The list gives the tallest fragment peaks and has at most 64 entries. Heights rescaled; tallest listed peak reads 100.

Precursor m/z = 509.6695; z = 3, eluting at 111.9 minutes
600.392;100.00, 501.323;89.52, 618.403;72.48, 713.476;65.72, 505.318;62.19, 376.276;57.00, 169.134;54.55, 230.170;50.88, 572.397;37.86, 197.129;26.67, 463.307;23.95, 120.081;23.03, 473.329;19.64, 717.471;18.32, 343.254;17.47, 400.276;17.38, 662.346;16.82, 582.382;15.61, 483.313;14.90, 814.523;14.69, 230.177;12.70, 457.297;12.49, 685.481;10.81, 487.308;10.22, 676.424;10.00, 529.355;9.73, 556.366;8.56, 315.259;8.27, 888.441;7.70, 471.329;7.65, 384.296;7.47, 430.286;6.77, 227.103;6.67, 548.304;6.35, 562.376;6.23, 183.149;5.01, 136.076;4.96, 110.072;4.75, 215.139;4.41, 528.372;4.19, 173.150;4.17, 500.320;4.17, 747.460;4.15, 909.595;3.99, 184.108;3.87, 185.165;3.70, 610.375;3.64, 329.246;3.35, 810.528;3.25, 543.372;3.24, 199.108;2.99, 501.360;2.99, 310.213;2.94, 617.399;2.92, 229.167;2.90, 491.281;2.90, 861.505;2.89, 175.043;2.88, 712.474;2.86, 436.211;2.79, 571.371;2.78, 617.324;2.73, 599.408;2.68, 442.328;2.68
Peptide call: [TMT6plex]-LGTVLPVIEK[TMT6plex]
Assignment confidence: almost certain, 99%
PTMs: a TMT 6/10/11-plex tag on the N-terminus and a TMT 6/10/11-plex tag on K10; Elemental formula: C66[13C]8H129N13[15N]2O18; Calculated monoisotopic mass: 1525.9849 Da; Share of listed intensity explained: 75%; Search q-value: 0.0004; From protein: Small subunit processome component 20 homolog (UTP20, O75691); Neutral mass: 1525.987 Da; Residues whose order the peaks leave open: none
Explained peaks: 169.134 -> int PV-CO; 197.129 -> int PV; 230.170 -> tag ion; 310.213 -> int VLP; 315.259 -> a1+; 343.254 -> b1+; 376.276 -> y1+; 400.276 -> b2+; 473.329 -> a3+; 483.313 -> b3-H2O+; 487.308 -> y2-H2O+; 501.323 -> b3+; 505.318 -> y2+; 572.397 -> a4+; 582.382 -> b4-H2O+; 600.392 -> b4+; 618.403 -> y3+; 685.481 -> a5+; 713.476 -> b5+; 717.471 -> y4+; 810.528 -> b6+; 814.523 -> y5+; 909.595 -> b7+

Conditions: The origin of the sample is Homo sapiens. Recorded for this sample: run type: fraction series; material: cells; fraction: 7. Enzymatic digestion was performed using trypsin. Instrument: Q Exactive HF (fragmentation by HCD).